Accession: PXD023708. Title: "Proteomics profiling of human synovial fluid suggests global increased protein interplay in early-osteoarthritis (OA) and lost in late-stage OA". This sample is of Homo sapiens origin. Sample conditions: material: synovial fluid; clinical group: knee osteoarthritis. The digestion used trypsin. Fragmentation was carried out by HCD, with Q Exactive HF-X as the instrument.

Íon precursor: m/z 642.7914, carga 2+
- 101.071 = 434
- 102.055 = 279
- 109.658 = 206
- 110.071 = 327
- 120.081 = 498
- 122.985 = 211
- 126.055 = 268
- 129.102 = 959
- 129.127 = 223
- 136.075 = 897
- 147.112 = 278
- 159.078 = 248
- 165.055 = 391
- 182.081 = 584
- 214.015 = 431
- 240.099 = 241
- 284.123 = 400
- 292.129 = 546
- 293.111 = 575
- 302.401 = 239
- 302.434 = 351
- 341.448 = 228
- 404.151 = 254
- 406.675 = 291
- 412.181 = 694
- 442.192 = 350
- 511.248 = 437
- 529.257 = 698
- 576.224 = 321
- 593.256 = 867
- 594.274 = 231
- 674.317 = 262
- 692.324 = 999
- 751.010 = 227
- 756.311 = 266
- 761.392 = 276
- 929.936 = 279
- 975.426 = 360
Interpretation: ADDKVYPGEQY 90%
Modified residues: none; Monoisotopic mass: 1283.5670 Da; Explained intensity: 57%; Bond coverage: 4 of 10; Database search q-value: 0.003; Protein: Ceruloplasmin (CP, P00450); Position in protein: 145-155; Measured neutral mass: 1283.568 Da; Residues the ladder does not order: A1-V5, P7-E9
Annotation:
- 101.071 = 434 (imm(Q))
- 102.055 = 279 (imm(E))
- 109.658 = 206 (?)
- 110.071 = 327 (?)
- 120.081 = 498 (?)
- 122.985 = 211 (?)
- 126.055 = 268 (?)
- 129.102 = 959 (?)
- 129.127 = 223 (?)
- 136.075 = 897 (imm(Y))
- 147.112 = 278 (?)
- 159.078 = 248 (a2)
- 165.055 = 391 (?)
- 182.081 = 584 (y1)
- 214.015 = 431 (?)
- 240.099 = 241 (?)
- 284.123 = 400 (int(PGE))
- 292.129 = 546 (y2-H2O)
- 293.111 = 575 (y2-NH3)
- 302.401 = 239 (?)
- 302.434 = 351 (?)
- 341.448 = 228 (?)
- 404.151 = 254 (?)
- 406.675 = 291 (?)
- 412.181 = 694 (b4-H2O)
- 442.192 = 350 (?)
- 511.248 = 437 (b5-H2O)
- 529.257 = 698 (b5)
- 576.224 = 321 (y5-NH3)
- 593.256 = 867 (y5)
- 594.274 = 231 (?)
- 674.317 = 262 (b6-H2O)
- 692.324 = 999 (b6)
- 751.010 = 227 (?)
- 756.311 = 266 (y6)
- 761.392 = 276 (?)
- 929.936 = 279 (?)
- 975.426 = 360 (b9)